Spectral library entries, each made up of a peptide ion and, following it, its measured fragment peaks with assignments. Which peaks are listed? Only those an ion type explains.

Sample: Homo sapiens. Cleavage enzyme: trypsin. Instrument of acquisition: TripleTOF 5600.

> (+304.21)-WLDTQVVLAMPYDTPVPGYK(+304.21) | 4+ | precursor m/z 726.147
m/z:136.077, i:32, ann:imm(Y) | m/z:376.151, i:65, ann:int PYD | m/z:384.731, i:54, ann:y4^2 | m/z:451.317, i:100, ann:y1 | m/z:463.296, i:8, ann:a1
m/z:477.200, i:37, ann:int PYDT | m/z:491.290, i:40, ann:b1 | m/z:574.247, i:10, ann:int PYDTP | m/z:576.375, i:16, ann:a2 | m/z:604.374, i:23, ann:b2
m/z:614.373, i:33, ann:y2 | m/z:671.398, i:45, ann:y3 | m/z:768.459, i:94, ann:y4 | m/z:802.440, i:7, ann:b4-18 | m/z:948.509, i:47, ann:b5
m/z:964.576, i:15, ann:y6 | m/z:1047.579, i:55, ann:b6 | m/z:1146.638, i:26, ann:b7 | m/z:1330.772, i:5, ann:b9 | m/z:1461.816, i:6, ann:b10
Confidence in the match: high